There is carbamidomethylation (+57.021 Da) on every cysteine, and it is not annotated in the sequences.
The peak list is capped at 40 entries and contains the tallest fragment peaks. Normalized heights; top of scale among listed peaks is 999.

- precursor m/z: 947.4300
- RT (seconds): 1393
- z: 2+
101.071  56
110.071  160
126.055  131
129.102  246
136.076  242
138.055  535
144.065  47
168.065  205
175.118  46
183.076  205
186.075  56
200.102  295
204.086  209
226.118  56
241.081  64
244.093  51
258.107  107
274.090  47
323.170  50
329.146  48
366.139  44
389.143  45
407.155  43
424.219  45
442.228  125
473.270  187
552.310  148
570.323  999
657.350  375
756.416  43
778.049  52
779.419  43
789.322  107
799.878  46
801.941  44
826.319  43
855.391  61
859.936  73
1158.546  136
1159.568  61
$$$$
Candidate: AQENYEGSEEVSPPQTK via the M+1 peak (90%)
Modifications: none | Elemental formula: C79H121N21O33 | Calculated mass: 1891.8436 Da | Explained intensity: 61% | Backbone bonds with an ion: 7 of 16 | Species: Homo sapiens | Precursor neutral mass: 1892.845 Da (M+1 peak)
Fragment ions: 101.071 (Q immonium), 129.102 (y1-H2O), 136.076 (Y immonium), 183.076 (b2-NH3), 200.102 (b2), 226.118 (internal-PQ), 244.093 (internal-EN), 258.107 (internal-QE), 323.170 (internal-PPQ), 329.146 (b3), 389.143 (internal-ENY-H2O), 407.155 (internal-ENY), 424.219 (internal-PPQT), 473.270 (y4), 552.310 (y5-H2O), 570.323 (y5), 657.350 (y6), 756.416 (y7), 1158.546 (y11)

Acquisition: Source organism: Homo sapiens. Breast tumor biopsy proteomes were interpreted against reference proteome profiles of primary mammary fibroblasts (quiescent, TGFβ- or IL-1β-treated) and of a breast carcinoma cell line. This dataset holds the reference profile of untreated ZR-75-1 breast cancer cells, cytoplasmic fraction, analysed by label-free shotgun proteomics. Sample details: strain: ZR-75-1; material: cultured breast cancer cells; health: breast carcinoma cell line; method: label-free LC-MS/MS, Q Exactive. Digestion protease: trypsin. Fragmentation technique: HCD.